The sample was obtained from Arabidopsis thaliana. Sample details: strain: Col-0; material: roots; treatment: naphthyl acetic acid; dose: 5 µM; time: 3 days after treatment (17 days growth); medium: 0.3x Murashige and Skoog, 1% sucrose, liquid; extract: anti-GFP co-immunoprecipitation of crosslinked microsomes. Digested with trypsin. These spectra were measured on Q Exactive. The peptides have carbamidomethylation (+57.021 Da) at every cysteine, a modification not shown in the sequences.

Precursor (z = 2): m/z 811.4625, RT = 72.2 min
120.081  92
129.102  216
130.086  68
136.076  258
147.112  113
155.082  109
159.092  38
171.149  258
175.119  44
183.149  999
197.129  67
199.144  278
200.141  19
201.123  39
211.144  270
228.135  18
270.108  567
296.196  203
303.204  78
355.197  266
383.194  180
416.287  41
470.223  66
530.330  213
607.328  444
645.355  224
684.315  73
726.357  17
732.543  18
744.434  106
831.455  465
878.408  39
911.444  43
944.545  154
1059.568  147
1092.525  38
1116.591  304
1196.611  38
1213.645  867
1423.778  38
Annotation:
ion	m/z
y1-H2O	129.102
y1-NH3	130.086
y1	147.112
int PG	155.082
a2	171.149
int PI-CO	183.149
int VP	197.129
b2	199.144
int NL-CO	200.141
int IS	201.123
int PI	211.144
int NL	228.135
int PGD	270.108
b3	296.196
y3	303.204
int IPGD	383.194
y4	416.287
int PGDIS	470.223
y5	530.330
y12++	607.328
y6	645.355
y7	744.434
y8	831.455
y9	944.545
y10	1059.568
y11	1116.591
y12-NH3	1196.611
y12	1213.645
y14	1423.778
Candidate peptides:
#1 VVPIPGDISVDNLGVK (prob. 99%)
Modified residues: none; Molecular formula: C73H124N18O23; Precursor mass error: +1.1 ppm; Intensity explained: 88%; Cleavages seen: 13 of 15; Residues whose order the peaks leave open: G14-V15